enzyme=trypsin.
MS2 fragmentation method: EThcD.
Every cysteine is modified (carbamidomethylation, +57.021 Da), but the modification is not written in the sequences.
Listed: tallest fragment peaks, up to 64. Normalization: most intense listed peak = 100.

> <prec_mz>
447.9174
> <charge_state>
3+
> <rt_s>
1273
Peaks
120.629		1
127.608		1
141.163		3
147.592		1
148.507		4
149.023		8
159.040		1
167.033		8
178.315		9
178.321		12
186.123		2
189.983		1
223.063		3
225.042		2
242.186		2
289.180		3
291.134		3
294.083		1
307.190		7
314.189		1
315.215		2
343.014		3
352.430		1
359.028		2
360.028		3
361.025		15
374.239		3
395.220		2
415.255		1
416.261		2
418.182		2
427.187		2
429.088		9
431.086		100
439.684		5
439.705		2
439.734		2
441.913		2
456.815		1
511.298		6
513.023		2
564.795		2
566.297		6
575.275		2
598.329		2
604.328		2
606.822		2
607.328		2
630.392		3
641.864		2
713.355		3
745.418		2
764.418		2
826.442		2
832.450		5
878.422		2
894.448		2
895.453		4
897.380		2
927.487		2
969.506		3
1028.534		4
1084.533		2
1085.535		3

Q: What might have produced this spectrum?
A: LKDHSDLTTALK
Confidence in the match: near certain

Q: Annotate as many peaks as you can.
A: 242.186 is b2 | 315.215 is z3 | 374.239 is c3 | 415.255 is y4-NH3 | 416.261 is z4 | 441.913 is precursor-H2O+++ | 511.298 is c4 | 598.329 is c5 | 630.392 is z6 | 713.355 is c6 | 745.418 is z7 | 826.442 is c7 | 832.450 is z8 | 927.487 is c8 | 969.506 is z9 | 1028.534 is c9 | 1084.533 is z10 | 1085.535 is z10 isotope